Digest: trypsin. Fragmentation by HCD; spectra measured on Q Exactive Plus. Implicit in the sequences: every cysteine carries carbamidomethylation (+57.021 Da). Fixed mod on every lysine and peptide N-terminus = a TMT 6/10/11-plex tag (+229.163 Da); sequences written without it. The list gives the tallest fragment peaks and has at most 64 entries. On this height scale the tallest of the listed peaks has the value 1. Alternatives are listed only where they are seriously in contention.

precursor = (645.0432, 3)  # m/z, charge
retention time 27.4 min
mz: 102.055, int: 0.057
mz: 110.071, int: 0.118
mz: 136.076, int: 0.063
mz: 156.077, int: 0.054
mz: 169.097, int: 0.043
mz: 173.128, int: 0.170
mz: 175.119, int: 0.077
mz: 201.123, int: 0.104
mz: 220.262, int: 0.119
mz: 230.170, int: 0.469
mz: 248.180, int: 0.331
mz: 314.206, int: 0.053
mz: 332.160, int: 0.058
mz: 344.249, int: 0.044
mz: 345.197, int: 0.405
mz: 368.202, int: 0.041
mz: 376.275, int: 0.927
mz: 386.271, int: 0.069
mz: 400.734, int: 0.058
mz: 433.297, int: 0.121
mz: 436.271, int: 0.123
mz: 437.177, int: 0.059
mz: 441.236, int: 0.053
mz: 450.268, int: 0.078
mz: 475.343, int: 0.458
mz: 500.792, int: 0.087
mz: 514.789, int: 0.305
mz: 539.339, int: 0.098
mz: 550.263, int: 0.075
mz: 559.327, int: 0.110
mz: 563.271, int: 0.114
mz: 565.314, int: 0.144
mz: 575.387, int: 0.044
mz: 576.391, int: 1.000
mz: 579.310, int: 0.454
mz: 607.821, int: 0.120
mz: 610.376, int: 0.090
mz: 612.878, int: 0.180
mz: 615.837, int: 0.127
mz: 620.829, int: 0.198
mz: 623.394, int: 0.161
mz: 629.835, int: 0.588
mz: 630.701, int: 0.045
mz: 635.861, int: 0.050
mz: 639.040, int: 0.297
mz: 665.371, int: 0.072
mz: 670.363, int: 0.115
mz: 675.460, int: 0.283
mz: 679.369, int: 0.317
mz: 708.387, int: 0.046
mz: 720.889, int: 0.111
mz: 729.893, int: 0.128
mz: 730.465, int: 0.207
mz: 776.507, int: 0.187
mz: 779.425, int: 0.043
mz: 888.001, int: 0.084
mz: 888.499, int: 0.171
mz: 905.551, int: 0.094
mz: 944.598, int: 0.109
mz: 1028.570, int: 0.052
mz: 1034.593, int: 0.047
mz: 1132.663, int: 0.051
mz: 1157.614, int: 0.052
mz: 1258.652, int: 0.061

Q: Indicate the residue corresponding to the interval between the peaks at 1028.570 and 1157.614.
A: The gap equals 129.044 and corresponds to glutamate (E), which has a residue mass of 129.043.

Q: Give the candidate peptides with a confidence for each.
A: RPYPGVEETVTVK
Estimated probability: 0.99

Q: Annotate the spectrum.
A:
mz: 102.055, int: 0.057 imm E
mz: 110.071, int: 0.118 ?
mz: 136.076, int: 0.063 imm Y
mz: 156.077, int: 0.054 ?
mz: 169.097, int: 0.043 ?
mz: 173.128, int: 0.170 int(TV-CO)
mz: 175.119, int: 0.077 ?
mz: 201.123, int: 0.104 int(TV)
mz: 220.262, int: 0.119 ?
mz: 230.170, int: 0.469 intact tag
mz: 248.180, int: 0.331 ?
mz: 314.206, int: 0.053 ?
mz: 332.160, int: 0.058 ?
mz: 344.249, int: 0.044 ?
mz: 345.197, int: 0.405 ?
mz: 368.202, int: 0.041 ?
mz: 376.275, int: 0.927 y1
mz: 386.271, int: 0.069 b1
mz: 400.734, int: 0.058 b5^2
mz: 433.297, int: 0.121 ?
mz: 436.271, int: 0.123 ?
mz: 437.177, int: 0.059 ?
mz: 441.236, int: 0.053 ?
mz: 450.268, int: 0.078 b6^2
mz: 475.343, int: 0.458 y2
mz: 500.792, int: 0.087 ?
mz: 514.789, int: 0.305 b7^2
mz: 539.339, int: 0.098 ?
mz: 550.263, int: 0.075 ?
mz: 559.327, int: 0.110 ?
mz: 563.271, int: 0.114 ?
mz: 565.314, int: 0.144 ?
mz: 575.387, int: 0.044 ?
mz: 576.391, int: 1.000 y3
mz: 579.310, int: 0.454 b8^2
mz: 607.821, int: 0.120 ?
mz: 610.376, int: 0.090 ?
mz: 612.878, int: 0.180 ?
mz: 615.837, int: 0.127 ?
mz: 620.829, int: 0.198 b9-H2O^2
mz: 623.394, int: 0.161 ?
mz: 629.835, int: 0.588 b9^2
mz: 630.701, int: 0.045 ?
mz: 635.861, int: 0.050 y10-NH3^2
mz: 639.040, int: 0.297 p-H2O^3
mz: 665.371, int: 0.072 ?
mz: 670.363, int: 0.115 b10-H2O^2
mz: 675.460, int: 0.283 y4
mz: 679.369, int: 0.317 b10^2
mz: 708.387, int: 0.046 ?
mz: 720.889, int: 0.111 b11-H2O^2
mz: 729.893, int: 0.128 b11^2
mz: 730.465, int: 0.207 ?
mz: 776.507, int: 0.187 y5
mz: 779.425, int: 0.043 b12^2
mz: 888.001, int: 0.084 ?
mz: 888.499, int: 0.171 ?
mz: 905.551, int: 0.094 y6
mz: 944.598, int: 0.109 ?
mz: 1028.570, int: 0.052 b7
mz: 1034.593, int: 0.047 y7
mz: 1132.663, int: 0.051 ?
mz: 1157.614, int: 0.052 b8
mz: 1258.652, int: 0.061 b9

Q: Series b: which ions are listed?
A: b1, b5, b6, b7, b8, b9, b10, b11 and b12.

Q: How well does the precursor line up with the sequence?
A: Calculated m/z 645.0435 implies an error of -0.4 ppm.